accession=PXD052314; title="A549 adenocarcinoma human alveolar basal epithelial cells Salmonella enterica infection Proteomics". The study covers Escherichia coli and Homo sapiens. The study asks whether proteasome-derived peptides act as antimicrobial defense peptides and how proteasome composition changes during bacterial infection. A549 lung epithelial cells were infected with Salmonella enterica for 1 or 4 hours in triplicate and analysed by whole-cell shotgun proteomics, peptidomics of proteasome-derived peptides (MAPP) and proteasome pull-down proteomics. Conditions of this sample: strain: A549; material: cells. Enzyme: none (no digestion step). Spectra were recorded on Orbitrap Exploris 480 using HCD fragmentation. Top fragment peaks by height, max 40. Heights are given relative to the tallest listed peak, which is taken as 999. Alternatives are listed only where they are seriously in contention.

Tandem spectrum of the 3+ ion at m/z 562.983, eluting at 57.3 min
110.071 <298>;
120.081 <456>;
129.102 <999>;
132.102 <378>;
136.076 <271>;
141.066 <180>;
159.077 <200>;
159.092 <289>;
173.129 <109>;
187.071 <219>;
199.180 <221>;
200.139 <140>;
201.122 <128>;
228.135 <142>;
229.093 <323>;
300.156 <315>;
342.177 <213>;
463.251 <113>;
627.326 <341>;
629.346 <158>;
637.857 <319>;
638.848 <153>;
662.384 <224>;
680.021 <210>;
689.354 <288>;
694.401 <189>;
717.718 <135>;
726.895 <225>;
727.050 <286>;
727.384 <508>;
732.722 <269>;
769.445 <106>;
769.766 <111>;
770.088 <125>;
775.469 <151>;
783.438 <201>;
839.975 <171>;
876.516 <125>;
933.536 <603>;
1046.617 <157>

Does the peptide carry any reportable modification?
No, there is none to report.

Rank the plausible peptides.
#1 ADLINNLGTIAKSGTKA (99%)

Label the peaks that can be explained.
y10: 933.536
y13++: 637.857
b3: 300.156
b15-NH3++: 726.895
y7: 662.384
b2: 187.071
int(INN): 342.177
a2: 159.077
y14++: 694.401
y13-NH3++: 629.346
y11: 1046.617
y8: 775.469
y2-H2O: 200.139
y2-NH3: 201.122
y9: 876.516
y5: 463.251

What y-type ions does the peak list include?
y5, y7, y8, y9, y10, y11, y13 and y14.

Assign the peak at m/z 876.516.
The peak at m/z 876.516 comes from y9, that is, the last 9 residues (TIAKSGTKA), charge 1+.

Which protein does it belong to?
Heat shock protein HSP 90-alpha A2 (HSP90AA2P, Q14568, Homo sapiens), residues 101 to 117; number of other genes with the same peptide: 2.

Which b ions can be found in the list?
b2 and b3.